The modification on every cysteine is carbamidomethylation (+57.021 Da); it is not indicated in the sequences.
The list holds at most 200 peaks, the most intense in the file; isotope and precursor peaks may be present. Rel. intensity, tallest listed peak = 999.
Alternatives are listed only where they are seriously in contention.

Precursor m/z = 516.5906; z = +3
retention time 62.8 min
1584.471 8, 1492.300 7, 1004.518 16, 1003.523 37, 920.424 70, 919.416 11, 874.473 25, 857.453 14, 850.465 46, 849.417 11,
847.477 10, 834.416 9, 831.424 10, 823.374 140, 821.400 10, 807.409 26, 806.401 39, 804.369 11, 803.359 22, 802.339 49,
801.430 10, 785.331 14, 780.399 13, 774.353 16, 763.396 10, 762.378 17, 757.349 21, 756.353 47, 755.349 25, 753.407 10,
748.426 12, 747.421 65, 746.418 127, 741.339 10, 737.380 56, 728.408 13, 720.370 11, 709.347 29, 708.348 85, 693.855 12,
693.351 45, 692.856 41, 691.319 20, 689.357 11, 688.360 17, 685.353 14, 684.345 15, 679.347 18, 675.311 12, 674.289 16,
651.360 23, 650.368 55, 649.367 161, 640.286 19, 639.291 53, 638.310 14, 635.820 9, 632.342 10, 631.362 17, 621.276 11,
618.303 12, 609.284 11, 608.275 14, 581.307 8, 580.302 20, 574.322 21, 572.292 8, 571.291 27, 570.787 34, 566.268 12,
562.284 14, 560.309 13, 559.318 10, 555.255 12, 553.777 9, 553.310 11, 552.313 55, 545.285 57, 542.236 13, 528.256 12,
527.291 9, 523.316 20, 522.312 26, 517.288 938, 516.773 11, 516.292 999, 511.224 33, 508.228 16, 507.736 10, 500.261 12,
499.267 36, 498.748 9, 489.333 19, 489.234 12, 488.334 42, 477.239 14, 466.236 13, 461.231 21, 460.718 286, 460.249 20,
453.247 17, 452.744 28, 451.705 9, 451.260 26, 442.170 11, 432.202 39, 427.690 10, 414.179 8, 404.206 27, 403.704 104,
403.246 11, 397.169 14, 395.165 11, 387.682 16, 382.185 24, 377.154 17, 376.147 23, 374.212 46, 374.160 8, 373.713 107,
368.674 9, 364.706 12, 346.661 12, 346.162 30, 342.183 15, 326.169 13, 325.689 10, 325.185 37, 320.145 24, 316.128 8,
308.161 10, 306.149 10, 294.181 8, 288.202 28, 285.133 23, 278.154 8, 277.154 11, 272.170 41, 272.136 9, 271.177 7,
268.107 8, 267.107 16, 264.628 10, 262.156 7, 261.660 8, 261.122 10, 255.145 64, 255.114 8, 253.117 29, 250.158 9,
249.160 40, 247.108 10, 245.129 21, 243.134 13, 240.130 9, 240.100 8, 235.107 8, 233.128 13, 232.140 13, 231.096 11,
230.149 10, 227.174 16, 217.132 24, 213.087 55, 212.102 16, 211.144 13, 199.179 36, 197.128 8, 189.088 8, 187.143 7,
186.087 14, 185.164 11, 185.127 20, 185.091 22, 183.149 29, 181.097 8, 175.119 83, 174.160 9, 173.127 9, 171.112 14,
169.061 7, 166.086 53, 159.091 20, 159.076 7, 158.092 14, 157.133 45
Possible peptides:
#1 YPFHEQPPTYLR	99%
Molecular formula: C74H102N18O19 | Monoisotopic mass: 1546.7569 Da | Mass error: -4.4 ppm | Matched intensity: 21% | Bond coverage: 11 of 11 | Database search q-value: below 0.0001 | Observed mass: 1546.750 Da | Order not shown by the fragments: none
Matched peaks: y5 = 649.37; y6 = 746.42; y6++ = 373.71; y1 = 175.12; y6 13C = 747.42; y5 13C = 650.37; y4 = 552.31; int(PFHEQ) = 639.29; b6 = 802.34; y6++ 13C = 374.21; y11++ = 692.86; y8 = 1003.52; y5++ = 325.19; y9++ = 570.79; y2 = 288.20; y9++ 13C = 571.29; y3 = 451.26; y7 = 874.47; int(PFH) = 382.19; int(HEQ-H2O) = 377.15; y5-H2O = 631.36; b5 = 674.29; a6 = 774.35; y8 13C = 1004.52; y11-NH3++ = 684.35; y9-NH3++ = 562.28; y1-NH3 = 158.09; b6-NH3 = 785.33; y7-NH3 = 857.45; a2 = 233.13; y6-H2O = 728.41; int(FHEQ) = 542.24; y6 13C2 = 748.43; y6-H2O++ = 364.71; int(HEQ) = 395.17; y5-NH3 = 632.34; b2 = 261.12; y5++ 13C = 325.69; y10-NH3++ = 635.82; int(FHE) = 414.18; y2-NH3 = 271.18
Further peaks fit a co-eluting peptide: LPDYICPR, charge 2, m/z 517.26; its peaks: b2 = 211.14; y2 = 272.17; b3 = 326.17; y3 = 432.20; b4 = 489.23; y4 = 545.29; y5 = 708.35; y6 = 823.37; y7 = 920.42

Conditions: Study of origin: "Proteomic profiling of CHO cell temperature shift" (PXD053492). Sample source (organism): Cricetulus griseus. Recorded for this sample: strain: CHO-K1 (monoclonal antibody producing); material: cells; medium: SFM-II; treatment: 37 °C (no shift). Proteolysis was carried out with trypsin. The fragmentation method was HCD, and the measurements were made on Orbitrap Eclipse.